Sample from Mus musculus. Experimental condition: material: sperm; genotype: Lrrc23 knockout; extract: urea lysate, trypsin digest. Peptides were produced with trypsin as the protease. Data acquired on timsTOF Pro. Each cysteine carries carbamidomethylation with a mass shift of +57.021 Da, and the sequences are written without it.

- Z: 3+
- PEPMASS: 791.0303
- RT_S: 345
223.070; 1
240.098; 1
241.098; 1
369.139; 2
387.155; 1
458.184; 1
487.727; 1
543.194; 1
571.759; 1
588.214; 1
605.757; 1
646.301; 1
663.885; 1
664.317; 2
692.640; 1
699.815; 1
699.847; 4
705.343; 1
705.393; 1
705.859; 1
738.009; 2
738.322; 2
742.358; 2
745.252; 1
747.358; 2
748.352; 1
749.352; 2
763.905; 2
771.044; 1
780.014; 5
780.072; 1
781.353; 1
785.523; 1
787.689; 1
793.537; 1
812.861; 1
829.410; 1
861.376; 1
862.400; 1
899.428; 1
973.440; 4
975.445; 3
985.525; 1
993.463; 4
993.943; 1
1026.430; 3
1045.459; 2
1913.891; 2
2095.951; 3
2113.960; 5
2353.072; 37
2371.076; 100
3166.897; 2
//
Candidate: EQEAEEEKAPEKPEDVQEEK 90%
PTMs: none
Formula: C98H155N25O43
Calculated monoisotopic mass: 2370.0711 Da
Precursor error: -0.8 ppm
Cleavages seen: 9 of 19
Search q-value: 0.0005
Observed mass: 2370.069 Da
Termini: one end was not made by the enzyme
Annotation:
b2-H2O 240.10
b3-H2O 369.14
b3 387.16
b4 458.18
y11++ 664.32
b12++ 699.82
y12++ 699.85
y6 747.36
b13++ 748.35
b14++ 812.86
b15-H2O++ 861.38
y8 973.44
b17-NH3++ 975.45
b9-H2O 1026.43
y16 1913.89
b18 2095.95
y18 2113.96
p 2371.08